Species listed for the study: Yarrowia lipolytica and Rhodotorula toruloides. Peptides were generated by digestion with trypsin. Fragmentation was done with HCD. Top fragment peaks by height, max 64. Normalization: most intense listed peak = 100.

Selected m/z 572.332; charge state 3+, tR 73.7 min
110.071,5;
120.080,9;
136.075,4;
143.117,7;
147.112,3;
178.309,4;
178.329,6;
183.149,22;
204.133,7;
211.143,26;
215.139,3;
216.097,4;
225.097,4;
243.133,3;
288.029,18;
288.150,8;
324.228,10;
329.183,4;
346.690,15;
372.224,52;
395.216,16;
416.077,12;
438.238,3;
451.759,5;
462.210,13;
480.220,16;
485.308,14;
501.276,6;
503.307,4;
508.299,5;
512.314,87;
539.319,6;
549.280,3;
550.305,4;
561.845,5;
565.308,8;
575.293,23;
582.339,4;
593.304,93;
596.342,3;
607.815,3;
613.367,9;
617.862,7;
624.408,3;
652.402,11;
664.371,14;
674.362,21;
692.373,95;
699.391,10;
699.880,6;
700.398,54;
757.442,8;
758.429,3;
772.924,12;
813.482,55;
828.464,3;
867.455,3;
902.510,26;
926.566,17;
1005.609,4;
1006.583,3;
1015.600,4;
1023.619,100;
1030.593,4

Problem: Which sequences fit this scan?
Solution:
1. HSGPTIVPLLSQLPAGK (99%)

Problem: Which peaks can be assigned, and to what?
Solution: 147.112 (y1) | 204.133 (y2) | 372.224 (y4) | 485.308 (y5) | 613.367 (y6) | 700.398 (y7) | 813.482 (y8) | 926.566 (y9) | 1023.619 (y10) | 512.314 (y10²⁺) | 561.845 (y11²⁺) | 225.097 (b2) | 480.220 (b5) | 593.304 (b6) | 692.373 (b7) | 346.690 (b7²⁺) | 395.216 (b8²⁺) | 902.510 (b9) | 451.759 (b9²⁺) | 1015.600 (b10) | 508.299 (b10²⁺) | 596.342 (y6-NH3) | 1005.609 (y10-H2O) | 1006.583 (y10-NH3) | 503.307 (y10-H2O²⁺) | 462.210 (b5-H2O) | 575.293 (b6-H2O) | 288.150 (b6-H2O²⁺) | 674.362 (b7-H2O) | 565.308 (a6) | 183.149 (internal-PL-CO) | 211.143 (internal-PL) | 215.139 (internal-TI) | 216.097 (internal-SQ) | 324.228 (internal-PLL) | 329.183 (internal-LSQ) | 539.319 (internal-PLLSQ) | 652.402 (internal-PLLSQL) | 110.071 (imm H)

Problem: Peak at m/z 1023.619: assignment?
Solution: The peak at m/z 1023.619 belongs to y10, i.e. the last 10 residues (PLLSQLPAGK), charge 1+.

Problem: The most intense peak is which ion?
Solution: Peak m/z 1023.619 -> y10: the last 10 residues (PLLSQLPAGK), charge 1+.